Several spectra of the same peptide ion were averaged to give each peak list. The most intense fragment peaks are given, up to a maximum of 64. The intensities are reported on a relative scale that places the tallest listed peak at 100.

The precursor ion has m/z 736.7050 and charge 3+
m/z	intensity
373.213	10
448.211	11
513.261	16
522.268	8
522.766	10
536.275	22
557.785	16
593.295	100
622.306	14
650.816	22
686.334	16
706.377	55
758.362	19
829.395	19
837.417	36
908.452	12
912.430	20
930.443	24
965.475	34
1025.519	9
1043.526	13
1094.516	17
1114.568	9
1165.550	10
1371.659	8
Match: SPPAELYATLAEGAMIGYTPR (0.99)
Modifications: none
Bonds covered: 12 of 20
Stretches of unproven order: S1-Y7, T19-R21
Peak assignments: 373.213 is y3 | 536.275 is y4 | 593.295 is y5 | 706.377 is y6 | 758.362 is b7 | 829.395 is b8 | 837.417 is y7 | 908.452 is y8 | 912.430 is b9-H2O | 930.443 is b9 | 965.475 is y9 | 1025.519 is b10-H2O | 1043.526 is b10 | 1094.516 is y10 | 1114.568 is b11 | 1165.550 is y11 | 1371.659 is b14

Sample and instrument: In terms of species, the sample is from Zea mays. MS2 fragmentation method: CID.